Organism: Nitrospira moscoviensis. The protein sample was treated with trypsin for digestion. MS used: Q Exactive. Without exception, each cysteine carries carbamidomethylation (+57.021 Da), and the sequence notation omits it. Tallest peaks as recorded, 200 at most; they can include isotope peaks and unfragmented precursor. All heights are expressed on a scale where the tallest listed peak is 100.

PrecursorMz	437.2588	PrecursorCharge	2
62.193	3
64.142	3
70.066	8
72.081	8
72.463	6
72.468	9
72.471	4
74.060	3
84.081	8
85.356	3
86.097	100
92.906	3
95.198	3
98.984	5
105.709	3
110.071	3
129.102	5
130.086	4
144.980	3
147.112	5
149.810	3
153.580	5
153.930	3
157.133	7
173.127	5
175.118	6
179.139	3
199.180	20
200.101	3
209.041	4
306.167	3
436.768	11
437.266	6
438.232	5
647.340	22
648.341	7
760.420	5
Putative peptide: ILGSTNIR, high
Mods: none | Mass error: -5.6 ppm | Matched intensity: 53% | Bonds covered: 3 of 7 | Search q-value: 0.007 | Source protein: ABC-type transport auxiliary lipoprotein component domain-containing protein (NITMOv2_0079, A0A0K2G6C7) | Residues: 103-110 | Organism: Nitrospira moscoviensis | Measured neutral mass: 872.503 Da | Residues whose order the peaks leave open: G3-I7
Interpreted peaks:
74.060: immonium T
86.097: immonium L/I
175.118: y1
199.180: a2
647.340: y6
648.341: y6 13C
760.420: y7